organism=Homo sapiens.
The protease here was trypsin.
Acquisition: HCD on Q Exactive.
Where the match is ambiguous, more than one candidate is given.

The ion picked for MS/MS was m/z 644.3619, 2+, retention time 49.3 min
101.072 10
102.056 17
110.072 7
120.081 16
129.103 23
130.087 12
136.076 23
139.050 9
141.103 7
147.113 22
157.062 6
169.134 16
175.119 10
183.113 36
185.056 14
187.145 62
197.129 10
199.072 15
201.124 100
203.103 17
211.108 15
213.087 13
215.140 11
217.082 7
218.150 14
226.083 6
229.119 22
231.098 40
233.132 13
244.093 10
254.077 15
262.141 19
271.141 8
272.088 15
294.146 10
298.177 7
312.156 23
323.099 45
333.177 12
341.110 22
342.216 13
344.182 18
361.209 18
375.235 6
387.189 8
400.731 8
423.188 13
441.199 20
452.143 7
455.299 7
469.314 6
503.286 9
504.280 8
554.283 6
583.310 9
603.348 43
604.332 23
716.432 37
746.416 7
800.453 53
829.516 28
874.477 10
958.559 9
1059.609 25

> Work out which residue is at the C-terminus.
Lysine, symbol K.

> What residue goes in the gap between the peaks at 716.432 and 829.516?
The peaks are 113.084 apart, matching leucine or isoleucine (L/I) with residue mass 113.084.

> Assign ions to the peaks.
147.113 → y1
262.141 → y2
361.209 → y3
603.348 → y4
716.432 → y5
829.516 → y6
958.559 → y7
1059.609 → y8
229.119 → b2
129.103 → y1-H2O
130.087 → y1-NH3
344.182 → y3-NH3
211.108 → b2-H2O
312.156 → b3-H2O
441.199 → b4-H2O
554.283 → b5-H2O
102.056 → a1
201.124 → a2
455.299 → internal IK[+114.0429]V
469.314 → internal LIK[+114.0429]

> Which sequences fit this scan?
1. EVTELIK[+114.0429]VDK (0.99)

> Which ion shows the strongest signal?
mz=201.124; ion=a2; description=the first 2 residues (EV), charge 1+, minus CO

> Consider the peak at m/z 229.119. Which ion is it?
Identity of m/z 229.119: b2 - the first 2 residues (EV), charge 1+.

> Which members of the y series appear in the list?
y1, y2, y3, y4, y5, y6, y7 and y8.